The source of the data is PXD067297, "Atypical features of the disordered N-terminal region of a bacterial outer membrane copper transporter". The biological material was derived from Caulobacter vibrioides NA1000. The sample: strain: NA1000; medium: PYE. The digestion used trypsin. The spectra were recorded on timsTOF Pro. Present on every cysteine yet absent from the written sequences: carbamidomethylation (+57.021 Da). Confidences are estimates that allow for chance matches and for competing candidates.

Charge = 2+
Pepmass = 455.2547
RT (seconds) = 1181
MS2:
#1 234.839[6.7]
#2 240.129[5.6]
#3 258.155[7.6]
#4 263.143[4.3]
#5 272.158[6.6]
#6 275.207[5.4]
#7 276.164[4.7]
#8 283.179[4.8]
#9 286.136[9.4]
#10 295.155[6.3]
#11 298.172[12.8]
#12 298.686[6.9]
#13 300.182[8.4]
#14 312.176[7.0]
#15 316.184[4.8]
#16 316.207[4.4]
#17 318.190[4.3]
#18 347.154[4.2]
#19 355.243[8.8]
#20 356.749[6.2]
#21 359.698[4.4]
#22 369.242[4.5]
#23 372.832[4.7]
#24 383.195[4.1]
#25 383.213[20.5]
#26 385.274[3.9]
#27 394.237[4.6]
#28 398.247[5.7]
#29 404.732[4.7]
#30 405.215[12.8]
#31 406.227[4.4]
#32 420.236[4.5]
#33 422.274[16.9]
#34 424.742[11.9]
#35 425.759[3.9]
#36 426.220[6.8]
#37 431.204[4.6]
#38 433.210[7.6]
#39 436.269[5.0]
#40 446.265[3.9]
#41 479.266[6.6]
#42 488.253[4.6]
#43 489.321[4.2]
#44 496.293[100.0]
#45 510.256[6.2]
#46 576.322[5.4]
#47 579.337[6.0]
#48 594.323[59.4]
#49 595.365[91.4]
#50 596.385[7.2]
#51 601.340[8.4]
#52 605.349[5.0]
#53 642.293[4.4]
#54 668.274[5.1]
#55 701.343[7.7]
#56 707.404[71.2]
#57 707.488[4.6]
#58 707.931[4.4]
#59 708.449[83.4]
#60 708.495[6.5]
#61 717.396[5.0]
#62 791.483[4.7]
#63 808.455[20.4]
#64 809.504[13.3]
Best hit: TTLGDFKK
Reliability: 0.98
Competing matches: n/a
PTMs: none; Chemical formula: C41H68N10O13; Mass error: -2.1 ppm; Matched intensity: 28%; Peptide ends: one end was not made by the enzyme; Stretches of unproven order: G4-D5
Fragment annotation:
- y6+, 707.404
- y5+, 594.323
- y7+, 808.455
- y3+, 422.274
- b3-H2O+, 298.172
- int(LGD), 286.136
- int(LGDF), 433.210
- int(TLG), 272.158
- y2+, 275.207
- y5-H2O+, 576.322
- b3+, 316.184
- y7++, 404.732